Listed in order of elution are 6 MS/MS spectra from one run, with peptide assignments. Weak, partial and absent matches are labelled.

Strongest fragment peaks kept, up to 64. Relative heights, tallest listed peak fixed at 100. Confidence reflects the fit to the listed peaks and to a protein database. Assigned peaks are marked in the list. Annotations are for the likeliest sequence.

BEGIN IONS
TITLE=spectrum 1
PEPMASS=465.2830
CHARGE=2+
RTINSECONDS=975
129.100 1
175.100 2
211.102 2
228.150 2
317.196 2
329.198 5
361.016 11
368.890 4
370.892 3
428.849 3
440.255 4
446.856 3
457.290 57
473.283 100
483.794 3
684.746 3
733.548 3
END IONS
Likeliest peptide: unidentified
Precursor neutral mass: 928.551 Da

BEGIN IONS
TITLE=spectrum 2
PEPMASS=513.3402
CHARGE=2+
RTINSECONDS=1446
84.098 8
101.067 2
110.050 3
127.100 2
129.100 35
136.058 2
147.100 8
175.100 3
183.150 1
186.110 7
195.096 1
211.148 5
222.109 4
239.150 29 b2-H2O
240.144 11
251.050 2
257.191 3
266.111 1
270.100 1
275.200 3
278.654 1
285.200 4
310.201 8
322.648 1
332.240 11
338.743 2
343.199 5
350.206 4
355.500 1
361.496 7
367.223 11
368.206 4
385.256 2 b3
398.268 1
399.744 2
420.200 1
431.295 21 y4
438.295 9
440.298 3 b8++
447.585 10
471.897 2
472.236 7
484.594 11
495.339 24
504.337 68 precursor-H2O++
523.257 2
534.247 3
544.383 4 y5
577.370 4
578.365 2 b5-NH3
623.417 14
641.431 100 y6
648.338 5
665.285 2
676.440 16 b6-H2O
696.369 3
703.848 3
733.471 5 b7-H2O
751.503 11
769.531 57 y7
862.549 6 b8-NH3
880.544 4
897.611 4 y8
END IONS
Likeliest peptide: QKKPLVGKK (0.99)
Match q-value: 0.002 | Precursor neutral mass: 1024.666 Da | Residues whose order the peaks leave open: V6-K8

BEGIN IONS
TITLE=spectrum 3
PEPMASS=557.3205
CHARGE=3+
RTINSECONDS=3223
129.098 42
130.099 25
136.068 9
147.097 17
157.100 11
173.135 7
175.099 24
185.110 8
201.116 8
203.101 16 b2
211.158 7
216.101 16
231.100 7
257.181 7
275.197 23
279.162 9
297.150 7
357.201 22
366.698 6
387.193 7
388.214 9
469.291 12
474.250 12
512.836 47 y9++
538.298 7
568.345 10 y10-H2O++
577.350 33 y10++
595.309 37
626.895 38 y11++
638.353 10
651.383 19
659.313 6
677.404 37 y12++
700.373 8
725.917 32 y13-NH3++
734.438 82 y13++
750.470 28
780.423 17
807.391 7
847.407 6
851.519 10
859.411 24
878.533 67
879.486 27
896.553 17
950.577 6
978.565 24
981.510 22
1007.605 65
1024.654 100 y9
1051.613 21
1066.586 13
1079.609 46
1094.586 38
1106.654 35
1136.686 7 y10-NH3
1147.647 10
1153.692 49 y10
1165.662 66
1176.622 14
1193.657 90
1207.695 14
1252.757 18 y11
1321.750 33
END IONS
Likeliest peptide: TTNTVEPLRGNLVKK (0.90)
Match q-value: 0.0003 | Precursor neutral mass: 1668.940 Da | Residues whose order the peaks leave open: P7-K15

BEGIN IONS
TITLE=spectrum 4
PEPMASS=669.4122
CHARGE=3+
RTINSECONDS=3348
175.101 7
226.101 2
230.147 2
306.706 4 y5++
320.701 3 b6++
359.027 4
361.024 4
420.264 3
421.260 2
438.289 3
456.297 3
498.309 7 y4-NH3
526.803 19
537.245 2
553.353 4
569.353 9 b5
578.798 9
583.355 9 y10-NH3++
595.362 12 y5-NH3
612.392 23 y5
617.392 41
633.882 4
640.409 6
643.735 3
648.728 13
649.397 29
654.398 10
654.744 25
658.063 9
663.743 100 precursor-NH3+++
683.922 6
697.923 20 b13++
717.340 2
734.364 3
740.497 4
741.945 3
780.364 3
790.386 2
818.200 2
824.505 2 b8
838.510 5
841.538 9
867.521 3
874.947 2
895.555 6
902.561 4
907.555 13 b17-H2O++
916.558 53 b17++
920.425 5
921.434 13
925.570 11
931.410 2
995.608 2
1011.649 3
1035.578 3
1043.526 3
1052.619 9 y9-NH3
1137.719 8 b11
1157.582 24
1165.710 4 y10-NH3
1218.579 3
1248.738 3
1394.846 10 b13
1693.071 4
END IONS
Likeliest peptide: VMLPKAALLVTTRPRALR (0.75)
Precursor neutral mass: 2005.215 Da

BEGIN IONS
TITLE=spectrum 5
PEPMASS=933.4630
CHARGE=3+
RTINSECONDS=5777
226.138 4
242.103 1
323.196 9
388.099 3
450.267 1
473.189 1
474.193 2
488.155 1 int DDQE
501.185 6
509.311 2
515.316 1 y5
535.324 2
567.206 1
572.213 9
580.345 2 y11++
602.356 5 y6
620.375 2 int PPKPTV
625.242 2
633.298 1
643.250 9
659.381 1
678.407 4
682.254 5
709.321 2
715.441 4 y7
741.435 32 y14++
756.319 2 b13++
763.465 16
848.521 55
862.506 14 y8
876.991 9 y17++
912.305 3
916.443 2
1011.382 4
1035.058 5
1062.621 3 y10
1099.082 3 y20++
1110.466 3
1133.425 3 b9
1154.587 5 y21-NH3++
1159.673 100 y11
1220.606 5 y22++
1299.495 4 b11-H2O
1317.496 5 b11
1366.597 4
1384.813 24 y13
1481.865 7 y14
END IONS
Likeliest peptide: DKDDQEWESPSPPKPTVFISGVIAR (0.99)
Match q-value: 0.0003 | Precursor neutral mass: 2797.367 Da | Residues whose order the peaks leave open: D1-D3, D4-Q5, E6-E8, P10-S11, T16-V17, G21-R25

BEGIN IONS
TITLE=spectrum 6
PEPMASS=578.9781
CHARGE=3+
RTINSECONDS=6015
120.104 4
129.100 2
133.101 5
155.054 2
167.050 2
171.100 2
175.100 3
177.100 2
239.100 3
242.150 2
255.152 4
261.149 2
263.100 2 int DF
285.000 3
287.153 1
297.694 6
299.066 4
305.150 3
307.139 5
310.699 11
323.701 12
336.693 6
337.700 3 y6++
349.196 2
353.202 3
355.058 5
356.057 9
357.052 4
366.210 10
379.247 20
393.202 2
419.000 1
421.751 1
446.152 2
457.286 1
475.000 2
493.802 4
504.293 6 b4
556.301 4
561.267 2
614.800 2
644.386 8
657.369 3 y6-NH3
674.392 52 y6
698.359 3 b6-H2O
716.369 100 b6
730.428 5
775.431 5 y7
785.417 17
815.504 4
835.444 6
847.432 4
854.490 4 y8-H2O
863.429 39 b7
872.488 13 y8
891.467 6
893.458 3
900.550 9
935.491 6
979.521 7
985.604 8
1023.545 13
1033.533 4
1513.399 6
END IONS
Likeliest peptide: IRSFPDFPTPGVVFR (0.90)
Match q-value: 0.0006 | Precursor neutral mass: 1733.912 Da | Residues whose order the peaks leave open: I1-F4, P5-D6, P10-R15

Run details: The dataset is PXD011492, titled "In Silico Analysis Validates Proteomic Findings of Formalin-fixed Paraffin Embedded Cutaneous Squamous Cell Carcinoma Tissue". Sample organism: Homo sapiens. Laser-capture microdissected FFPE tissue was extracted in RapiGest/TEAB with heat, reduced with TCEP, alkylated with iodoacetamide, digested with trypsin and desalted on Oasis HLB. Label-free LC-MS/MS was run on an LTQ Orbitrap. Recorded for this sample: material: skin tissue, formalin-fixed paraffin-embedded, laser-capture microdissected; clinical group: cutaneous squamous cell carcinoma tumor. Proteolysis: trypsin. Tandem mass spectra were obtained on LTQ Orbitrap.